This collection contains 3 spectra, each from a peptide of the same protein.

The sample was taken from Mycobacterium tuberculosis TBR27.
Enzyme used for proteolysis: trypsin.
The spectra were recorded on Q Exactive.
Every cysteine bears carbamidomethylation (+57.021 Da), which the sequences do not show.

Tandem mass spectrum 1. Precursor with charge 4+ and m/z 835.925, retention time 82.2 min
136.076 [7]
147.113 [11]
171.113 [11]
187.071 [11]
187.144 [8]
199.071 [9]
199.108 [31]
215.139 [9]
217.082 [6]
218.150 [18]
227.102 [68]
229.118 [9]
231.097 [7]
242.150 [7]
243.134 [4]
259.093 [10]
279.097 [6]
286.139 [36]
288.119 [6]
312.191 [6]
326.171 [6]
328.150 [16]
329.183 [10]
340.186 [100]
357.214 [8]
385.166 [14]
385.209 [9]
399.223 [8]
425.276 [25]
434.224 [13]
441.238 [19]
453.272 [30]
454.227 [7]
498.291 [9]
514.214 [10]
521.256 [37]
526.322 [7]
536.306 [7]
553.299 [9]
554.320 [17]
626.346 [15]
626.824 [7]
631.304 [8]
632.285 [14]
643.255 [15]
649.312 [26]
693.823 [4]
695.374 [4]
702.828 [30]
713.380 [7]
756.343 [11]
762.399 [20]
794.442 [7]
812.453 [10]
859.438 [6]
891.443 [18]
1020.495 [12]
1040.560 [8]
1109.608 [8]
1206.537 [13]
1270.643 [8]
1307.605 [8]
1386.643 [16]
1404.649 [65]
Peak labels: 147.113 [y1 +K], 218.150 [y2 +A], 434.224 [y4 +SE], 521.256 [y5 +S], 649.312 [y6 +Q], 762.399 [y7 +L], 891.443 [y8 +E], 1206.537 [y11 +GEE], 1307.605 [y12 +T], 1404.649 [y13 +P], 702.828 [y13(2+)], 286.139 [b3 +VGE], 385.209 [b4 +V], 498.291 [b5 +L], 626.346 [b6 +Q], 713.380 [b7 +S], 812.453 [b8 +V], 1040.560 [b10 +LD], 1270.643 [b12 +TE], 329.183 [y3-H2O], 631.304 [y6-H2O], 632.285 [y6-NH3], 1386.643 [y13-H2O], 693.823 [y13-H2O(2+)], 695.374 [b7-H2O], 794.442 [b8-H2O], 357.214 [a4], 171.113 [int(TP-CO)], 187.071 [int(GE)], 187.144 [int(IT-CO)], 199.071 [int(DT-H2O)], 199.108 [int(TP)], 215.139 [int(IT)], 217.082 [int(DT)], 227.102 [int(PE)], 229.118 [int(EV)], 231.097 [int(TE)], 242.150 [int(LQ)], 243.134 [int(EI)], 259.093 [int(EE)], 288.119 [int(TGE)], 312.191 [int(ITP)], 328.150 [int(TPE)], 340.186 [int(PEL)], 385.166 [int(PTGE)], 399.223 [int(GEVL)], 425.276 [int(LIPT)], 441.238 [int(EITP)], 453.272 [int(PELI)], 514.214 [int(PTGEE)], 643.255 [int(PTGEEE)]
Call: VGEVLQSVLDTEITPELIPTGEEELQSSEAK 99%

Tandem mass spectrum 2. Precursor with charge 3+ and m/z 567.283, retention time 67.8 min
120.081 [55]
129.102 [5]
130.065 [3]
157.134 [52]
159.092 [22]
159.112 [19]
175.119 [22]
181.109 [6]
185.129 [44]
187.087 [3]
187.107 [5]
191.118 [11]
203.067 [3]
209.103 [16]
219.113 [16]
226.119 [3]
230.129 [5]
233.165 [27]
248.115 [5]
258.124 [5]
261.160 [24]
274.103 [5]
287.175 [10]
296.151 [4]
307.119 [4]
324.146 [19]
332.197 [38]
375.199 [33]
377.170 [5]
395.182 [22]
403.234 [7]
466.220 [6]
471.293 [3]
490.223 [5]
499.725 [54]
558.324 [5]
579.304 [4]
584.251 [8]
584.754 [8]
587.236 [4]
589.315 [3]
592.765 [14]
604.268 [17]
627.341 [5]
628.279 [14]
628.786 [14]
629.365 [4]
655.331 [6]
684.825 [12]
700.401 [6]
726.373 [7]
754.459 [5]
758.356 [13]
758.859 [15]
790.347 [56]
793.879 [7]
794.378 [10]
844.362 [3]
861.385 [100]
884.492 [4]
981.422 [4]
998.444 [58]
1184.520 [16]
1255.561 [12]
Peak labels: 175.119 [y1 +R], 375.199 [y3 +AE], 490.223 [y4 +D], 604.268 [y5 +N], 790.347 [y6 +W], 861.385 [y7 +A], 998.444 [y8 +H], 499.725 [y8(2+)], 1184.520 [y9 +W], 592.765 [y9(2+)], 1255.561 [y10 +A], 628.279 [y10(2+)], 684.825 [y11(2+) +L], 758.356 [y12(2+) +F], 793.879 [y13(2+) +A], 185.129 [b2 +IA], 332.197 [b3 +F], 587.236 [y5-NH3], 844.362 [y7-NH3], 981.422 [y8-NH3], 584.251 [y9-NH3(2+)], 157.134 [a2], 181.109 [int(HA-CO)], 191.118 [int(AF-CO)], 209.103 [int(HA)], 219.113 [int(AF)], 230.129 [int(AW-CO)], 233.165 [int(FL-CO)], 258.124 [int(AW)], 261.160 [int(FL)], 296.151 [int(WH-CO)], 324.146 [int(WH)], 395.182 [int(AWH)], 403.234 [int(AFLA)], 466.220 [int(AWHA)], 120.081 [imm(F)], 159.092 [imm(W)], 584.754 [y9-NH3(2+) 13C], 628.786 [y10(2+) 13C], 758.859 [y12(2+) 13C], 794.378 [y13(2+) 13C]
Call: IAFLAWHAWNDAER 99%

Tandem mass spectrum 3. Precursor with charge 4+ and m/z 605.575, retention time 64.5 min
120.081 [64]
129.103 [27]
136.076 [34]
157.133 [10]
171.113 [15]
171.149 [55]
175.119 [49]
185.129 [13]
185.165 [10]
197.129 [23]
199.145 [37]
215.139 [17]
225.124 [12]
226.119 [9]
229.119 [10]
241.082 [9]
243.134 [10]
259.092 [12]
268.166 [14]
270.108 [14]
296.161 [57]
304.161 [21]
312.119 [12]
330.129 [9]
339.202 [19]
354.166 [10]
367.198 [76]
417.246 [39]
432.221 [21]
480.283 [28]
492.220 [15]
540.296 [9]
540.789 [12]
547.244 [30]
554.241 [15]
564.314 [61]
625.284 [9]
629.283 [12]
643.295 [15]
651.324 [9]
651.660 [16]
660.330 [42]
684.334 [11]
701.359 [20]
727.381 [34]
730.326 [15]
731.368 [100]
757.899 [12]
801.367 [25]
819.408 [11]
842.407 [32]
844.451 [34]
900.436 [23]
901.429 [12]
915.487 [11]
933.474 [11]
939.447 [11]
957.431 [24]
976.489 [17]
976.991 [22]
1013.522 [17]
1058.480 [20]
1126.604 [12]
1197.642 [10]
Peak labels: 175.119 [y1 +R], 492.220 [y4 +AMD], 629.283 [y5 +H], 730.326 [y6 +T], 801.367 [y7 +A], 900.436 [y8 +V], 1013.522 [y9 +I], 1126.604 [y10 +L], 1197.642 [y11 +A], 819.408 [y15(2+)], 976.489 [y19(2+)], 651.324 [y19(3+)], 199.145 [b2 +VV], 171.149 [a2], 651.660 [y19(3+) 13C], 901.429 [y8 13C], 976.991 [y19(2+) 13C]
Call: VVIGVSGGLDSTHALIVATHAMDR 99%

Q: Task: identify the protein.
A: Glutamine-dependent NAD(+) synthetase (nadE, P9WJJ3).

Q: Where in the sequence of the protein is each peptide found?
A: VVIGVSGGLDSTHALIVATHAMDR (363-386), VGEVLQSVLDTEITPELIPTGEEELQSSEAK (530-560), IAFLAWHAWNDAER (584-597).

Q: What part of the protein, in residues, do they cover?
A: Together they cover 69 out of 679 residues (10%).